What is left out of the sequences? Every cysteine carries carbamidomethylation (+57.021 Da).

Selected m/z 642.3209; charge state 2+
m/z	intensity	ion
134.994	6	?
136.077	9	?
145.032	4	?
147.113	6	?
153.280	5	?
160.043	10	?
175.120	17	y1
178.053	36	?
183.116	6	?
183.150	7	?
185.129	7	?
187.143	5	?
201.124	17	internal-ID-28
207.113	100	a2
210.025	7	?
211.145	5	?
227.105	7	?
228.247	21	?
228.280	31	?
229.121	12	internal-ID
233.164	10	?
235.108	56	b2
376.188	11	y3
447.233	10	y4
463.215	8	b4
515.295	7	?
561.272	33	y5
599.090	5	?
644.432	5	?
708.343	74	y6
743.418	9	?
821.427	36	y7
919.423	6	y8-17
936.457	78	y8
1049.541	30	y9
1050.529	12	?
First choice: SFIDLFNANSR
Probability correct: 99%
Other contenders: none close
Chemical formula: C57H86N16O18; Intensity explained: 69%; Backbone bonds with an ion: 8 of 10; Observed mass: 1282.627 Da; Residues whose order the peaks leave open: S1-F2, N9-S10

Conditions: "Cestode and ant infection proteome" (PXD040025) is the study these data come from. Species: Temnothorax nylanderi. Digestion: trypsin. Fragmentation: HCD; instrument: Q Exactive HF.